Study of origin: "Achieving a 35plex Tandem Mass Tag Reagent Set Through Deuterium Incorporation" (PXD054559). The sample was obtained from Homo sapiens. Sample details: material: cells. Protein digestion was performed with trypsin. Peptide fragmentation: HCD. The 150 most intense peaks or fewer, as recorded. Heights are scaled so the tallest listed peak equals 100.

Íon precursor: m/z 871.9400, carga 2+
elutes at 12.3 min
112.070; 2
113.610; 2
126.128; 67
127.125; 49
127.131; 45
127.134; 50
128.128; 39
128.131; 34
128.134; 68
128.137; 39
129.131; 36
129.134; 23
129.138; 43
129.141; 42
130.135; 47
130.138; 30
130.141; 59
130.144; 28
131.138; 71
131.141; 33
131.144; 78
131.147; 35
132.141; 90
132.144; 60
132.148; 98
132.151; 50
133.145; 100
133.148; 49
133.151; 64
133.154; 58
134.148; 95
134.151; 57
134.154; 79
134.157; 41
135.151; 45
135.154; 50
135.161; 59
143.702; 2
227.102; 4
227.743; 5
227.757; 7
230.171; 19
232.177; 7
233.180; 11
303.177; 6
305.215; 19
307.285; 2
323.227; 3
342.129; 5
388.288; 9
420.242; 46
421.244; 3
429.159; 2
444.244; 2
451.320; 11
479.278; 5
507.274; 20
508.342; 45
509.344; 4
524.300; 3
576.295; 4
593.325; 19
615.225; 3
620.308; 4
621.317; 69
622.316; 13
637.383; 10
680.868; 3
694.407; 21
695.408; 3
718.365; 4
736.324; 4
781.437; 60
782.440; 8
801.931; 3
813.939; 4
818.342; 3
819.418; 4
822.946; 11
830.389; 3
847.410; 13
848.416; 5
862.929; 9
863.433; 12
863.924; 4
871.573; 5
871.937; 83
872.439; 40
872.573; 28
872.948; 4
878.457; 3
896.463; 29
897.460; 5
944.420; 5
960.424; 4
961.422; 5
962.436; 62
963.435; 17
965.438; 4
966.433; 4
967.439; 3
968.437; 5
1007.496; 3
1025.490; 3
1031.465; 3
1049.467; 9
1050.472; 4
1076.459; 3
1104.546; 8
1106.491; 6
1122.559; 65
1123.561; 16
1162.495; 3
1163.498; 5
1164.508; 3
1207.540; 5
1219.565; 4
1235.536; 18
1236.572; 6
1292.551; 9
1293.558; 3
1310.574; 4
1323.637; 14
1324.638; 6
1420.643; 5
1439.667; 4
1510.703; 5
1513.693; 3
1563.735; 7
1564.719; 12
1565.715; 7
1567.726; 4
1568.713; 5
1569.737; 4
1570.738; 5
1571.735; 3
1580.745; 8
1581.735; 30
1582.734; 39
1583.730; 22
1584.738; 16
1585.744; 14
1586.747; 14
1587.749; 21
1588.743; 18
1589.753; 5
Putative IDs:
* [TMTpro]-DSNPEDSGEGK[TMTpro] - secure
Modified residues: a TMTpro tag on the N-terminus and a TMTpro tag on K11; Chemical formula: C59[13C]14H117N15[15N]4O29; Precursor mass error: +2.2 ppm; Intensity explained: 86%; Protein: Ankyrin repeat and MYND domain-containing protein 2 (ANKMY2, Q8IV38); Stretches of unproven order: none
Fragment annotation: 133.145: reporter ion, 132.148: reporter ion, 134.148: reporter ion, 132.141: reporter ion, 871.937: parent^2, 134.154: reporter ion, 131.144: reporter ion, 131.138: reporter ion, 621.317: b3, 128.134: reporter ion, 126.128: reporter ion, 1122.559: y8, 133.151: reporter ion, 962.436: b6, 132.144: reporter ion, 781.437: y5, 135.161: reporter ion, 130.141: reporter ion, 133.154: reporter ion, 134.151: reporter ion, 132.151: reporter ion, 127.134: reporter ion, 135.154: reporter ion, 133.148: reporter ion, 127.125: reporter ion, 130.135: reporter ion, 420.242: b1, 127.131: reporter ion, 135.151: reporter ion, 508.342: y2, 129.138: reporter ion, 129.141: reporter ion, 134.157: reporter ion, 872.439: parent^2 iso1, 128.128: reporter ion, 128.137: reporter ion, 129.131: reporter ion, 131.147: reporter ion, 128.131: reporter ion, 131.141: reporter ion, 130.138: reporter ion, 896.463: y6, 130.144: reporter ion, 129.134: reporter ion, 694.407: y4, 507.274: b2, 593.325: a3, 305.215: whole tag, 1235.536: b9, 963.435: b6 iso1, 1123.561: y8 iso1, 1323.637: y10, 622.316: b3 iso1, 847.410: b5, 863.433: parent-NH3^2, 451.320: y1, 637.383: y3, 1292.551: b10, 1049.467: b7, 862.929: parent-H2O^2, 782.440: y5 iso1, 1104.546: y8-H2O, 1106.491: b8, 1324.638: y10 iso1, 479.278: a2, 848.416: b5 iso1, 897.460: y6 iso1, 342.129: int(PED), 1207.540: a9, 944.420: b6-H2O, 819.418: a5, 718.365: b4, 1050.472: b7 iso1, 872.948: parent^2 iso2, 509.344: y2 iso1, 1219.565: y9-NH3, 227.102: int(PE), 615.225: int(PEDSGE), 421.244: b1 iso1, 878.457: y6-H2O, 1031.465: b7-H2O, 1007.496: y7-H2O, 695.408: y4 iso1, 830.389: b5-NH3, 1293.558: b10 iso1, 429.159: int(PEDS)